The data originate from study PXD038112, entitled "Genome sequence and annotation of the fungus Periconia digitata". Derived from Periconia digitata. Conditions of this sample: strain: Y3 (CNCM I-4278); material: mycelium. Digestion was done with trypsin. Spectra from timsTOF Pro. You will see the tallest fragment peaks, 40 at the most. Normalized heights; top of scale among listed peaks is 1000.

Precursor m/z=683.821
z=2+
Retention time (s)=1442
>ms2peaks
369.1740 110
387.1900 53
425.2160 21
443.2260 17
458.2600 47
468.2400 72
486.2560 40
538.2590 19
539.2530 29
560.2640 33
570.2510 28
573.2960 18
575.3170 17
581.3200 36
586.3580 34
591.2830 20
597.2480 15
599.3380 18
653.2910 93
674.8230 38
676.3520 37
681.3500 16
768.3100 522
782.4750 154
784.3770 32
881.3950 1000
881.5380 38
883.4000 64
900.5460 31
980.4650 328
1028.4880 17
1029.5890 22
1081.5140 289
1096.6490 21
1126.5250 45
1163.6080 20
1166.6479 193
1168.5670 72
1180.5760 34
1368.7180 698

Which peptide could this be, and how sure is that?
ADVTVIDDEYAR
Probability correct: 99%

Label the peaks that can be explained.
369.1740 b4-H2O+, 387.1900 b4+, 458.2600 a5+, 468.2400 b5-H2O+, 486.2560 b5+, 538.2590 y4+, 581.3200 b6-H2O+, 599.3380 b6+, 653.2910 y5+, 674.8230 precursor-H2O++, 768.3100 y6+, 881.3950 y7+, 980.4650 y8+, 1081.5140 y9+, 1180.5760 y10+

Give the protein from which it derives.
Ferric oxidoreductase domain-containing protein (PDIGIT_LOCUS15664, A0A9W4XZG1), residues 442 to 453.